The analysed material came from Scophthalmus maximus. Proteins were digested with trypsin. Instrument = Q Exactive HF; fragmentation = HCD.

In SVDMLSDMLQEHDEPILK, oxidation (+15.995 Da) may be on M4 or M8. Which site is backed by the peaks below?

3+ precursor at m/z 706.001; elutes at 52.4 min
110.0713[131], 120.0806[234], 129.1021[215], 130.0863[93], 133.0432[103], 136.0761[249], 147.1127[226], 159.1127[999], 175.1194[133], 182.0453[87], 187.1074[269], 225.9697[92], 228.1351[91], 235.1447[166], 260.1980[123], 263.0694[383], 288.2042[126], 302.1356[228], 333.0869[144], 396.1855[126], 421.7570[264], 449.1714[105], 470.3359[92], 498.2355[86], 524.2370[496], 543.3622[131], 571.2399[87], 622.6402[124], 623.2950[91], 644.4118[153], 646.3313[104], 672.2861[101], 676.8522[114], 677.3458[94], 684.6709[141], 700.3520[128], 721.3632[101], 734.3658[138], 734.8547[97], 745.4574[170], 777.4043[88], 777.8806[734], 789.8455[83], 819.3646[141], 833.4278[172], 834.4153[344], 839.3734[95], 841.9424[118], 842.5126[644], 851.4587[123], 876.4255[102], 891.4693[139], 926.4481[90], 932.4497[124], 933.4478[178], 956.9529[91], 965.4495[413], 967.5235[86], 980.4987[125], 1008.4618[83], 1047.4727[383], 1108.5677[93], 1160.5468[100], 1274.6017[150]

The fragment evidence, y(12)^2 at 734.3658, y(13)^2 at 777.8806 and y(14)^2 at 834.4153, agrees with M4 but not with M8. The peptide is SVDM(ox)LSDMLQEHDEPILK; the site is M4.

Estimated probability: 99%
Marked peaks:
| m/z | ion |
|---|---|
| 159.1127 | a(2) |
| 777.8806 | y(13)^2 |
| 965.4495 | y(16)^2 |
| 834.4153 | y(14)^2 |
| 187.1074 | b(2) |
| 302.1356 | b(3) |
| 147.1127 | y(1) |
| 129.1021 | y(1)-H2O |
| 933.4478 | y(16)-CH4SO^2 |
| 684.6709 | precursor-CH4SO^3 |
| 734.3658 | y(12)^2 |
| 110.0713 | Imm-H |
| 980.4987 | y(8) |
| 851.4587 | y(7) |
| 260.1980 | y(2) |
| 676.8522 | y(11)^2 |
| 449.1714 | b(4) |
| 130.0863 | y(1)-NH3 |
| 1108.5677 | y(9) |
| 470.3359 | y(4) |
| 956.9529 | y(16)-NH3^2 |